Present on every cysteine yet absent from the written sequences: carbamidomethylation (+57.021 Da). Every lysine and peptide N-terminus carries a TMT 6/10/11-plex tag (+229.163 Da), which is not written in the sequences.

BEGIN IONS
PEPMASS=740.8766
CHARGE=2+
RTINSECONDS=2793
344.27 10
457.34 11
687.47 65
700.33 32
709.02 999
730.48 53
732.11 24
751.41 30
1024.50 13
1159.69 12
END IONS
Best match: NLTGDVCAVM[Oxidation]R (0.90)
Modifications: oxidation on M10 | Formula: C57[13C]4H106N17[15N]O20S2 | Precursor error: +0.7 ppm | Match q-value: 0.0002 | From protein: SWI/SNF complex subunit SMARCC1 (SMARCC1, Q92922) | Protein's organism: Homo sapiens | Precursor neutral mass: 1479.739 Da | Order not shown by the fragments: T3-D5, V6-V9, M10-R11
Ions assigned: 730.48 (b5); 751.41 (y6); 732.11 (p-H2O++); 1024.50 (y9); 1159.69 (b9); 457.34 (b2); 344.27 (b1)

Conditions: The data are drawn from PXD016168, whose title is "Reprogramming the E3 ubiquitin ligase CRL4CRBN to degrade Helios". The sample analysed here came from Homo sapiens. Recorded for this sample: run type: fraction series; strain: Jurkat; material: cells; health: T-cell acute lymphoblastic leukemia cell line; time: 4 hours; tmt channels: vehicle (DMSO) x3, ALV1 1 µM, ALV2 1 µM; fraction: 24. Protease: trypsin. Mass spectrometer: Orbitrap Fusion Lumos. Fragmentation method: CID. Fragment masses are of low resolution, good to about 0.5 m/z.